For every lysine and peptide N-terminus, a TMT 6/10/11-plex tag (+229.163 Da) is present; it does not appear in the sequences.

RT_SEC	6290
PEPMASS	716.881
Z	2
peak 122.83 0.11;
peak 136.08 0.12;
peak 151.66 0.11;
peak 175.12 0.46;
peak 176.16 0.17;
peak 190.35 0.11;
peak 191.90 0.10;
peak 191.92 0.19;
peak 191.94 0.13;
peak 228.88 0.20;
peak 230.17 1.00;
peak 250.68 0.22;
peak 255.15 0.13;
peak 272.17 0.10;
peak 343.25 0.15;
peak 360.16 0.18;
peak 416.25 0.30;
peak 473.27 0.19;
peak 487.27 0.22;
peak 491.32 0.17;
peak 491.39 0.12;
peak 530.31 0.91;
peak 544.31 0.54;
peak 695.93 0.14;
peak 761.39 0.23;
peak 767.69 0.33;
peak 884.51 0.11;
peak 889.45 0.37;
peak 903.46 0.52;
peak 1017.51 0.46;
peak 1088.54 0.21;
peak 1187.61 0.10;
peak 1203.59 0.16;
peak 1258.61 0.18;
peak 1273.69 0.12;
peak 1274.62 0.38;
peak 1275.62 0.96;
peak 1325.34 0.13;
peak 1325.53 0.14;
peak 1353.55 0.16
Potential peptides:
  WGAPFDANVAR 99%
Modified residues: only the fixed ones
Monoisotopic mass: 1431.7462 Da
Explained intensity: 49%
Bond coverage: 7 of 10
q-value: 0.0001
From protein: Aldo/keto reductase (E6L36_02850, A0A508Z4J3)
Neutral mass: 1431.747 Da
Identified fragments: y1 at 175.12, tag ion at 230.17, int(PFD) at 360.16, b1 at 416.25, b2 at 473.27, y5 at 530.31, b3 at 544.31, y8 at 889.45, b6 at 903.46, y10 at 1017.51, b8 at 1088.54, b9 at 1187.61

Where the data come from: Source species: Lacticaseibacillus rhamnosus. The peptides come from proteins digested with trypsin. Fragmentation = HCD.